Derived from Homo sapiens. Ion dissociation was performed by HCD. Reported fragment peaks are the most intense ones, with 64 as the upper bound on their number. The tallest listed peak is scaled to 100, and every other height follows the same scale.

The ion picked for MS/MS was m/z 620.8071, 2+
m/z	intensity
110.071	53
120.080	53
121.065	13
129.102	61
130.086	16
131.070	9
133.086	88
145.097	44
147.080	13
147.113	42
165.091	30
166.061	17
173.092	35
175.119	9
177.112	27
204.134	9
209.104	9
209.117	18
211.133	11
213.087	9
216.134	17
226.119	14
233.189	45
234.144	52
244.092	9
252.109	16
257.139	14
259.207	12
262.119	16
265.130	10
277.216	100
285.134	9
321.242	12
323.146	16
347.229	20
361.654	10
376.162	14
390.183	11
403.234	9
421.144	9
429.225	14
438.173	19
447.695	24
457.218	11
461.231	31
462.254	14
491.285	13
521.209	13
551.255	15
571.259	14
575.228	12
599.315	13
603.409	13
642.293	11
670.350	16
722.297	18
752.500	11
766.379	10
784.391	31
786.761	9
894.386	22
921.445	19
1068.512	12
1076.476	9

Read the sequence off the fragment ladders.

Precursor: m/z 620.8071; charge: 2+; neutral mass: 1239.600 Da.

Take water plus a proton (19.018) as the start and read the y series from the C-terminus:
y1 147.113: +128.095 = K
y2 234.144: +87.031 = S
y3 347.229: +113.085 = L/I
y4 462.254: +115.025 = D
y5 599.315: +137.061 = H
y6 670.350: +71.035 = A
y7 784.391: +114.041 = N
y8 921.445: +137.054 = H
y9 1068.512: +147.067 = F
The last y ion falls 172.09 short of MH+, which corresponds to maybe A + T; order not shown

For the b series, read from the N-terminus and start from a proton (1.007):
b2 173.092: +172.085 = maybe A + T; order not shown
b4 457.218: +284.126 = maybe F + H; order not shown
b5 571.259: +114.041 = N
b6 642.293: +71.034 = A
b8 894.386: +252.093 = maybe D + H; order not shown
MH+ minus water minus the last b ion: 328.21 = unidentified residues

These singly charged ions give only part of the sequence: [172.085]FHNAHDLSK. L = Leu or Ile.

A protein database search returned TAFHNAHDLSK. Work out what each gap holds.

Gap 172.085 -> TA (172.085)
The peptide's calculated mass is 1239.600 Da.

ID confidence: confident
Fragment assignments: 129.102 y1-H2O+, 110.071 immonium H, 120.080 immonium F, 234.144 y2+, 145.097 a2+, 147.113 y1+, 173.092 b2+, 784.391 y7+, 461.231 y8++, 447.695 b8++, 894.386 b8+, 347.229 y3+, 438.173 internal NAHD, 921.445 y8+, 216.134 y2-H2O+, 130.086 y1-NH3+, 252.109 internal HN, 323.146 internal HNA, 670.350 y6+, 429.225 a4+, 571.259 b5+, 462.254 y4+, 257.139 internal FH-CO, 599.315 y5+, 1068.512 y9+, 390.183 b7++, 457.218 b4+, 642.293 b6+, 766.379 y7-H2O+, 285.134 internal FH, 209.104 internal AH, 1076.476 b10-H2O+